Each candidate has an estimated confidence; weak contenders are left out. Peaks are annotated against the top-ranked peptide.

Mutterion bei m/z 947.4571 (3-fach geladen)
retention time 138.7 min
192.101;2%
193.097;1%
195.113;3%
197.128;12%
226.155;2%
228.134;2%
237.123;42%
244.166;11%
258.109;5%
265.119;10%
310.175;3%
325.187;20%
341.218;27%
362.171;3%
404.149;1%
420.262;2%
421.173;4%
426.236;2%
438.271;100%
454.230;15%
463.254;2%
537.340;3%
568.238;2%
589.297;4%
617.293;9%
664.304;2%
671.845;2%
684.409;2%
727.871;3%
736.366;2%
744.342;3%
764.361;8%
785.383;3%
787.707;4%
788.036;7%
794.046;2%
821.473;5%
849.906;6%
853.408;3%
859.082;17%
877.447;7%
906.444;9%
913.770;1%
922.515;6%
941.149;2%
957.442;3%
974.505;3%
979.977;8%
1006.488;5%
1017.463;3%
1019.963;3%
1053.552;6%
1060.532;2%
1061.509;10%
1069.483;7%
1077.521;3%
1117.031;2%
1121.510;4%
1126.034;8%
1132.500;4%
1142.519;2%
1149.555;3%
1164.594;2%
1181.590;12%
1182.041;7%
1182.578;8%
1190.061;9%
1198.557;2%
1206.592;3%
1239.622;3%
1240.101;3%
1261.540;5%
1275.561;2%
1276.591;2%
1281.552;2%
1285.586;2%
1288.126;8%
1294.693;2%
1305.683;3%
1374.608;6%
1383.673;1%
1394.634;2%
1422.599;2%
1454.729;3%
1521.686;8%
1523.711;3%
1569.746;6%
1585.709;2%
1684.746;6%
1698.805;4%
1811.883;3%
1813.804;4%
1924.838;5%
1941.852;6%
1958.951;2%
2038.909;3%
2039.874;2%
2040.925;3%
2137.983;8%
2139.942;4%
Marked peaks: int PP at 195.113; int PV at 197.128; y(2)-H2O at 226.155; int VQ at 228.134; a(2) at 237.123; y(2) at 244.166; int QE at 258.109; b(2) at 265.119; int PVQ at 325.187; y(3) at 341.218; b(3) at 362.171; y(4)-H2O at 420.262; int QEY at 421.173; y(4) at 438.271; int PVQE at 454.230; y(5) at 537.340; int QEYF at 568.238; b(5) at 589.297; int PVQEY at 617.293; y(6) at 684.409; y(12) 2+ at 727.871; int PVQEYF at 764.361; y(13) 2+ at 785.383; y(7) at 821.473; y(14) 2+ at 849.906; y(21) 3+ at 859.082; y(15) 2+ at 906.444; y(8) at 922.515; y(16) 2+ at 979.977; y(9) at 1053.552; y(17) 2+ at 1061.509; y(18)-H2O 2+ at 1117.031; y(18) 2+ at 1126.034; y(10)-NH3 at 1164.594; y(19) 2+ at 1190.061; y(21) 2+ at 1288.126; y(11) at 1294.693; y(12) at 1454.729; y(13) at 1569.746; y(14) at 1698.805; y(15) at 1811.883; y(16) at 1958.951
Leading candidate: TYPVQEYFLEDC(cam)IQMTHFVPPPK isolated at M+1 - 90%
Matched intensity: 66%; Protein: ATP-dependent RNA helicase A (DHX9, Q08211); Location: 567-589; Organism: Homo sapiens; Precursor neutral mass: 2839.349 Da (M+1 peak); Order not shown by the fragments: T1-Y2, I13-Q14, P22-K23

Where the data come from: The sample material stems from Homo sapiens. Sample conditions: run type: fraction series; material: cell lysate tryptic digest; method: 2D SCX-RP UHPLC-MS/MS, long gradients; fraction: SCX 100 mM salt step. Protease for the digest: trypsin. Fragmentation by HCD.